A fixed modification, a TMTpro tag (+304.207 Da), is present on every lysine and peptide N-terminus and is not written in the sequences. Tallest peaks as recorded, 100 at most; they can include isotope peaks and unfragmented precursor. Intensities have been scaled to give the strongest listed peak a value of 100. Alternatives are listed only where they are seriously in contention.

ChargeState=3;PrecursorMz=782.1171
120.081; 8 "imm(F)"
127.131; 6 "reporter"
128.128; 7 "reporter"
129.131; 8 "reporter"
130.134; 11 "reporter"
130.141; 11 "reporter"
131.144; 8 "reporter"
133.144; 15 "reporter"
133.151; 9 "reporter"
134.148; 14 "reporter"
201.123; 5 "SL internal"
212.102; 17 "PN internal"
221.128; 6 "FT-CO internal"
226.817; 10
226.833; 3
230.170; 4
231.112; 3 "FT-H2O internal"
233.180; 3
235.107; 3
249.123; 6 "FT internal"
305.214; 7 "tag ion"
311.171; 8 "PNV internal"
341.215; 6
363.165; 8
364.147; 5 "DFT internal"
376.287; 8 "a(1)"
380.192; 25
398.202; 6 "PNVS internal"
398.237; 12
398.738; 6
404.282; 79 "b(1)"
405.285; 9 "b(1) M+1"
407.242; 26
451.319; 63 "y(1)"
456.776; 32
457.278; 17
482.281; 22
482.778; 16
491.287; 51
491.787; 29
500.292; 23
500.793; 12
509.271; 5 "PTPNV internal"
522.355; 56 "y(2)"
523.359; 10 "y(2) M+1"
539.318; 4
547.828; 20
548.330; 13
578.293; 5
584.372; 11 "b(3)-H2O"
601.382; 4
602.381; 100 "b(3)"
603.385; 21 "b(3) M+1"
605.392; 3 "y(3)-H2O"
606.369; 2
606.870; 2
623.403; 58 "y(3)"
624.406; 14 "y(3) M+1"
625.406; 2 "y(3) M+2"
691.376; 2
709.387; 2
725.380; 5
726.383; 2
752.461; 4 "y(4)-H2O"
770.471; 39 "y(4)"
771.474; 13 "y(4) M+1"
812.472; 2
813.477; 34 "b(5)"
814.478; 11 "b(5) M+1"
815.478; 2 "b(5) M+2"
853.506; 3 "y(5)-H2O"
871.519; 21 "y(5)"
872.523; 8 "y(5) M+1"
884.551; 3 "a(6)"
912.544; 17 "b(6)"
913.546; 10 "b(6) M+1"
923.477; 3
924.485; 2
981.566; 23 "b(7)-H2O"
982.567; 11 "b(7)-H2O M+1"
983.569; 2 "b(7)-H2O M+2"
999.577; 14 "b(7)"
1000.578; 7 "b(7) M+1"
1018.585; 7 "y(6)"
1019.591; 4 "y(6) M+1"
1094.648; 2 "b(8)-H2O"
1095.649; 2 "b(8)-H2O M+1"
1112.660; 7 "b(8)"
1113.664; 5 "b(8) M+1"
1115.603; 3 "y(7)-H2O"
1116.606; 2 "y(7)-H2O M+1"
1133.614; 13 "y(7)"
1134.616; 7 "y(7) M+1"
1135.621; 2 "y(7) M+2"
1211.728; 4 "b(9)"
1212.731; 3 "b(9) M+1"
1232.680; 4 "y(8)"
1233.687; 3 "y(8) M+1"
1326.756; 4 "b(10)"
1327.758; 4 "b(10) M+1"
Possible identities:
#1 VPTPNVSLVDFTFTAK (99%)
Calculated mass: 2343.3335 Da
Precursor error: -1.7 ppm
Cleavages seen: 13 of 15
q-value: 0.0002
Protein's organism: Bdellovibrio bacteriovorus
Precursor neutral mass: 2343.329 Da
Residues whose order the peaks leave open: P2-T3, P4-N5

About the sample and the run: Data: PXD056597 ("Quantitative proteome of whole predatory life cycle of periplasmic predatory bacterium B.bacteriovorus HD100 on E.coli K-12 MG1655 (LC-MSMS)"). The sample was sourced from Bdellovibrio bacteriovorus HD100. Experimental condition: strain: HD100 and K-12 MG1655; material: cell pellet; genotype: wild type; medium: Ca/HEPES buffer. The peptides result from digestion with trypsin. For these measurements the instrument was Orbitrap Fusion Lumos.